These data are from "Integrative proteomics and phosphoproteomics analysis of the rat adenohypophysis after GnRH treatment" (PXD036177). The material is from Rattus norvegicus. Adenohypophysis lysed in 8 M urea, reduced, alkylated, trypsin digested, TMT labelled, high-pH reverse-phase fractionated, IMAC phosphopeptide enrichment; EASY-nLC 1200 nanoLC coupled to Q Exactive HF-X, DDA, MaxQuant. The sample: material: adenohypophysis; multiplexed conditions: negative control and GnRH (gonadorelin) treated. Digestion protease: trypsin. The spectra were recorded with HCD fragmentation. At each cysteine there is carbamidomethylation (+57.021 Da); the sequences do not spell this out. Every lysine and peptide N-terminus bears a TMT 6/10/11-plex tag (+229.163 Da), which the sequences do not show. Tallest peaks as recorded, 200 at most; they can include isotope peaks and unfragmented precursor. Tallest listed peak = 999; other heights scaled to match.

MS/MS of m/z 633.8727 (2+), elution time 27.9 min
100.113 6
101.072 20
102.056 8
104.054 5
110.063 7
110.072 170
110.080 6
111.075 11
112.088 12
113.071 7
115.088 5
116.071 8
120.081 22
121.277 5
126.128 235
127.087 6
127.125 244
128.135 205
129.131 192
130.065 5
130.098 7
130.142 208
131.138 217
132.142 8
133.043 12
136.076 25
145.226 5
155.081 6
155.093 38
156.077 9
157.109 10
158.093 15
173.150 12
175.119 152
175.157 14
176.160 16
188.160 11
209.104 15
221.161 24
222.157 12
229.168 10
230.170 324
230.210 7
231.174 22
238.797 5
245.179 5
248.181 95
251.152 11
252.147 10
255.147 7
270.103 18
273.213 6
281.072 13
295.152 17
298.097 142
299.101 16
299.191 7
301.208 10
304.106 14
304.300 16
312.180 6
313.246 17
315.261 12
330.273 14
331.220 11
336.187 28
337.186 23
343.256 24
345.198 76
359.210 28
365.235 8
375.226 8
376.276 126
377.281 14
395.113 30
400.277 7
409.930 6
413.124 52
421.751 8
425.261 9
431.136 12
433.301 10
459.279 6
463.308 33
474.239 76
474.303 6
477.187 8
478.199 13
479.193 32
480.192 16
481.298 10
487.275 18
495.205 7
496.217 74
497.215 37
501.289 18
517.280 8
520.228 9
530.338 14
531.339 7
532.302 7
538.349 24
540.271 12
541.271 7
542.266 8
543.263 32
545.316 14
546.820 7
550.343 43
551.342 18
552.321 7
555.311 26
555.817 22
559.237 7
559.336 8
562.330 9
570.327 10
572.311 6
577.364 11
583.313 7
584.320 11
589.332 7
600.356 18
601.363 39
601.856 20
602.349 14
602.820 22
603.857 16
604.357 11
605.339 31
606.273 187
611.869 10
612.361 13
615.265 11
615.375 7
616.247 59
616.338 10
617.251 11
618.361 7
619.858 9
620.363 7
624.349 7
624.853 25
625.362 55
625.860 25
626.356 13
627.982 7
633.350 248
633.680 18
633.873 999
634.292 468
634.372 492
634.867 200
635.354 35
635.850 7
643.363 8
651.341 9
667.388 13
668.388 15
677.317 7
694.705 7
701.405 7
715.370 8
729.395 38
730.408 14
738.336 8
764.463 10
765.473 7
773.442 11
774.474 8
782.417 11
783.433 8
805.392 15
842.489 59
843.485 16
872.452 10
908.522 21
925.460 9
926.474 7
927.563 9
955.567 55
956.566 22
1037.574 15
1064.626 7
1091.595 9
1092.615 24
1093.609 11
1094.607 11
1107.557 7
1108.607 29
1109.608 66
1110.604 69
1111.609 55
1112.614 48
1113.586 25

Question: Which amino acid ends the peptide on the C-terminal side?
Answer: R = arginine.

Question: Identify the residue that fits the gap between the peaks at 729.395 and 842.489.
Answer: That is a gap of 113.094, so it matches leucine or isoleucine (L/I) (residue mass 113.084).

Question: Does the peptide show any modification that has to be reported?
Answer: Modifications to report: none.

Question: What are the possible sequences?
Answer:
1) EQIELLHR (confidence 99%)

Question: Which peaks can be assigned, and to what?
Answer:
175.12  y1
312.18  y2
425.26  y3
538.35  y4
667.39  y5
908.52  y7
359.21  b1
487.28  b2
600.36  b3
729.40  b4
842.49  b5
955.57  b6
1092.62  b7
546.82  b7++
157.11  y1-H2O
158.09  y1-NH3
295.15  y2-NH3
331.22  a1
459.28  a2
701.41  a4
1064.63  a7
625.36  prec-NH3++
633.87  prec++
101.07  imm. Q
102.06  imm. E
110.07  imm. H
112.09  imm. R-NH3
230.17  tag ion
126.13  reporter
127.13  reporter
128.14  reporter
129.13  reporter
130.14  reporter
131.14  reporter
111.08  imm. H iso1
132.14  reporter iso1
231.17  tag ion iso1
625.86  prec-NH3++ iso1
634.37  prec++ iso1
843.49  b5 iso1
956.57  b6 iso1
1093.61  b7 iso1
1094.61  b7 iso2

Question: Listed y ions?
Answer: y1, y2, y3, y4, y5 and y7.

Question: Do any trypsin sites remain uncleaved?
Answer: None.